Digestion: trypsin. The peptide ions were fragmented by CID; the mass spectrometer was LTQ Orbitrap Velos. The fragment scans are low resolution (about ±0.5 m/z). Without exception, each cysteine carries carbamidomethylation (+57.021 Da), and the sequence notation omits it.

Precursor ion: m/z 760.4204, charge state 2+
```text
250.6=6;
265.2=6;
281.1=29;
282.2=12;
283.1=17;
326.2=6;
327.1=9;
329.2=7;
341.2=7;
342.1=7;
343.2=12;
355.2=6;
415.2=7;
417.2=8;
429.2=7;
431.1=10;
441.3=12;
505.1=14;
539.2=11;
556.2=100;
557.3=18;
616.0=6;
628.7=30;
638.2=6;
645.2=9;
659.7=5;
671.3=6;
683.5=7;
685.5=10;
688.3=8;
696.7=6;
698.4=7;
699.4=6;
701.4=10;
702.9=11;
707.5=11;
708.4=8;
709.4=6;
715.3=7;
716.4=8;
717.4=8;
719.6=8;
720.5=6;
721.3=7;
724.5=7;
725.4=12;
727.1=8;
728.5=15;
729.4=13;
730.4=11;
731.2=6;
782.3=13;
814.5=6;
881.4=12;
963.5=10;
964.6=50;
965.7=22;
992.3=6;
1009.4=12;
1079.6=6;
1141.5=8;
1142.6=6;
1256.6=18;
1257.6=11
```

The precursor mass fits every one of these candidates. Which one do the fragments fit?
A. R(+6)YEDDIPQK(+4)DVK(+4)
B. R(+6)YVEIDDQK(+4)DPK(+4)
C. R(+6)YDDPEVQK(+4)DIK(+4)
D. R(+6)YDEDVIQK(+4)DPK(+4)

Option C, R(+6)YDDPEVQK(+4)DIK(+4).

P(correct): 0.99
Explained peaks: 556.2 b4; 964.6 y8; 965.7 y8+i; 1256.6 b10; 557.3 b4+i; 782.3 b6; 881.4 b7; 1009.4 b8; 441.3 b3; 539.2 b4-NH3; 1257.6 b10+i; 685.5 b11^2; 1141.5 b9; 1079.6 y9; 992.3 b8-NH3; 326.2 b2; 1142.6 b9+i